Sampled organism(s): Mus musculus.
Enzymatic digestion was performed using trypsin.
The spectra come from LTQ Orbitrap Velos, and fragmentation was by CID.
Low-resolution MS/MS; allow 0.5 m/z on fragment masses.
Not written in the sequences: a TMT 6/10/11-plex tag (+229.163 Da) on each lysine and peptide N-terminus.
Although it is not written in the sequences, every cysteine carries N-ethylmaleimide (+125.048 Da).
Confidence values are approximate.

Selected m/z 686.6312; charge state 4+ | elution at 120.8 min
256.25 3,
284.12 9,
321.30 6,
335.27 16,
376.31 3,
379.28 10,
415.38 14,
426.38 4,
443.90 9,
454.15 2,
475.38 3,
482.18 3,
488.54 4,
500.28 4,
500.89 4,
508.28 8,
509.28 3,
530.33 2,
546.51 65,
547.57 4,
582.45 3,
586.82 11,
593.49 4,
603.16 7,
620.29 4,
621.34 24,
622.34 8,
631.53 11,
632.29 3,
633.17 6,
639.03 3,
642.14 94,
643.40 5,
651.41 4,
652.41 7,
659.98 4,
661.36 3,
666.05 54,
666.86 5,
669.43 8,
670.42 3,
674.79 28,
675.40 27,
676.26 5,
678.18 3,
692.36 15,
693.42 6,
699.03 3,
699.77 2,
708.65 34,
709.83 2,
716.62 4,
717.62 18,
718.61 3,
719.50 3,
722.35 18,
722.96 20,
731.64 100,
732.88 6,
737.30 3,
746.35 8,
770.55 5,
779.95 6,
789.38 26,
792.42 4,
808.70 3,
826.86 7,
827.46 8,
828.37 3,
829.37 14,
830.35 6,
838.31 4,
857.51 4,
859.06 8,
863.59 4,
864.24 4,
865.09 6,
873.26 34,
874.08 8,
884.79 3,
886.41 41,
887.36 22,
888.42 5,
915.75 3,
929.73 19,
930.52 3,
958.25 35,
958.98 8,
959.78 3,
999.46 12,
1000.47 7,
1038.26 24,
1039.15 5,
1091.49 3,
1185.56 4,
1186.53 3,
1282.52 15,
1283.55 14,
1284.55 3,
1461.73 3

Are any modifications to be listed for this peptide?
No, none.

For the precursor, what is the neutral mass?
2742.496 Da, i.e. (m/z − 1.00728) × 4.

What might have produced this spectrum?
- RPGEPPLDLGSIPWLGHALEFGR - near certain

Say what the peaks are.
379.28 y3+ +FGR; 508.28 y4+ +E; 621.34 y5+ +L; 692.36 y6+ +A; 829.37 y7+ +H; 415.38 y7++; 886.41 y8+ +G; 443.90 y8++; 999.46 y9+ +L; 1185.56 y10+ +W; 1282.52 y11+ +P; 642.14 y11++; 770.55 y14++ +GSI; 826.86 y15++ +L; 1038.26 y19++; 669.43 b4+; 335.27 b4++; 863.59 b6+ +PP; 1091.49 b8+ +LD; 546.51 b8++; 631.53 b10++ +LG; 674.79 b11++ +S; 1461.73 b12+ +I; 731.64 b12++; 779.95 b13++ +P; 873.26 b14++ +W; 929.73 b15++ +L; 958.25 b16++ +G; 708.65 b18+++ +HA; 746.35 b19+++ +L; 789.38 b20+++ +E; 651.41 b4-H2O+; 666.05 b11-H2O++; 722.35 b12-H2O++; 509.28 y4+ 13C; 622.34 y5+ 13C; 670.42 b4+ 13C; 693.42 y6+ 13C; 830.35 y7+ 13C; 887.36 y8+ 13C; 1000.47 y9+ 13C; 1186.53 y10+ 13C; 1283.55 y11+ 13C

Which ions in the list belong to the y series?
y3, y4, y5, y6, y7, y8, y9, y10, y11, y14, y15 and y19.